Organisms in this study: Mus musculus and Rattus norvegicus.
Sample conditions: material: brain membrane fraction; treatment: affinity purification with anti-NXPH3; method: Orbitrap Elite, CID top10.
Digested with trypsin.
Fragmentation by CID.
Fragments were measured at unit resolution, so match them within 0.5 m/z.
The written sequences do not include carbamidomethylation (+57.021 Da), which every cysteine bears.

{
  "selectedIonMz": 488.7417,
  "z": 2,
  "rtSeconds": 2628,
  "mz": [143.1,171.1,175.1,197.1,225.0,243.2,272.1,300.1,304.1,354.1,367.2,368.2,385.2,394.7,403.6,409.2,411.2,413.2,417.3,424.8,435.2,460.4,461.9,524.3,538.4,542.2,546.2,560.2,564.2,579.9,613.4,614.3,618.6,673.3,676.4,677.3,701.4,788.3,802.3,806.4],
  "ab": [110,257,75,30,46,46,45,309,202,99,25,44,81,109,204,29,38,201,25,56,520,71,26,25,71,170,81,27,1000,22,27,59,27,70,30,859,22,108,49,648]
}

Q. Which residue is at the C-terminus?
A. It is arginine (R).

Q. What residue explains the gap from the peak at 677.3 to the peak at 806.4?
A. The gap amounts to 129.1; the matching residue is glutamate (E) at residue mass 129.0.

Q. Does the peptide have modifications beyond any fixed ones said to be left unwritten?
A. No modification to report.

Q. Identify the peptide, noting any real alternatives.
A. GLEIEMER
Confidence: firm

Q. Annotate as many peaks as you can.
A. a2 (143.1); b2 (171.1); y1 (175.1); a3 (272.1); b3 (300.1); y2 (304.1); a4 (385.2); y6-H2O++ (394.7); y6++ (403.6); b4 (413.2); y3 (435.2); y7++ (460.4); b5-H2O (524.3); b5 (542.2); y4-H2O (546.2); y4 (564.2); b6 (673.3); y5 (677.3); y6-H2O (788.3); b7 (802.3); y6 (806.4)

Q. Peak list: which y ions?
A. y1, y2, y3, y4, y5, y6 and y7.

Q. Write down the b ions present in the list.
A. b2, b3, b4, b5, b6 and b7.

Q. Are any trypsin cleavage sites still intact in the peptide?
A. There are none.

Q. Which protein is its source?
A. Polycystin-2 (Pkd2, O35245, Mus musculus), residues 47 to 54; it is shared, with other genes numbering 1.